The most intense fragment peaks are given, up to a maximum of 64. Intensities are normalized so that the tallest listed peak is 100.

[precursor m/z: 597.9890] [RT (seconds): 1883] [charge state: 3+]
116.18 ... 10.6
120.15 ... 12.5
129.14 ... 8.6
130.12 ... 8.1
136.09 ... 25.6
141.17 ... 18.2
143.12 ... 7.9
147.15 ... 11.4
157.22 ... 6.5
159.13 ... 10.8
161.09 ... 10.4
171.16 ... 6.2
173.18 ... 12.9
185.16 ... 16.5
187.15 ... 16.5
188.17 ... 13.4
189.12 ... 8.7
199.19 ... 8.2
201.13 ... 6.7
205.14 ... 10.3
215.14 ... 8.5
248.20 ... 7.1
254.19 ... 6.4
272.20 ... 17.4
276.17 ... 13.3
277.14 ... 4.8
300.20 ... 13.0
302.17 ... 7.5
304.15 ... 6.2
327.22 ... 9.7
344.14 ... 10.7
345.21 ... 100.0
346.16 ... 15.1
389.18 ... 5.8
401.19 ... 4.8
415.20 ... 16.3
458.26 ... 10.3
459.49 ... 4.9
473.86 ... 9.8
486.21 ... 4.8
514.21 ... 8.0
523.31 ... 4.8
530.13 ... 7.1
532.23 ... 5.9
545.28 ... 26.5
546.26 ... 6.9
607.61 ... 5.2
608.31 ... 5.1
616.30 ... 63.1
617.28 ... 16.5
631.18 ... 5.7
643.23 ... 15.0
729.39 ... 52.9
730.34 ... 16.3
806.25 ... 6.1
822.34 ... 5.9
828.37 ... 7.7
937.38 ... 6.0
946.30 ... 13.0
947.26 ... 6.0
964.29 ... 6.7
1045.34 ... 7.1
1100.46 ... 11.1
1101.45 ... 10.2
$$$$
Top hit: IWDVEYGTVIASIPTK, 99%
Modifications: none
Monoisotopic mass: 1790.9455 Da
Backbone bonds with an ion: 13 of 15
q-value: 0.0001
Protein match: Eukaryotic translation initiation factor 3 subunit I (eIF3i, O02195)
Residues: 78-93
Residues whose order the peaks leave open: I1-W2, G7-T8
Peak assignments:
345.21: y3
616.30: y6
729.39: y7
545.28: y5
136.09: immonium Y
272.20: a2
617.28: y6 M+1
415.20: b3
730.34: y7 M+1
643.23: b5
300.20: b2
173.18: y3²⁺
147.15: y1
159.13: immonium W
458.26: y4
473.86: b8-H2O²⁺
327.22: y3-H2O
129.14: y1-H2O
514.21: b4
828.37: y8
248.20: y2
546.26: y5 M+1
964.29: b8
806.25: b6
532.23: b9²⁺
523.31: b9-H2O²⁺
486.21: a4

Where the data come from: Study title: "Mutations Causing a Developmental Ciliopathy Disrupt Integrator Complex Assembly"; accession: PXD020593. Species in the dataset: Drosophila melanogaster and Homo sapiens. Cleavage enzyme: trypsin. Measurements were performed with Orbitrap Fusion as the instrument. Low-resolution MS/MS; allow 0.5 m/z on fragment masses.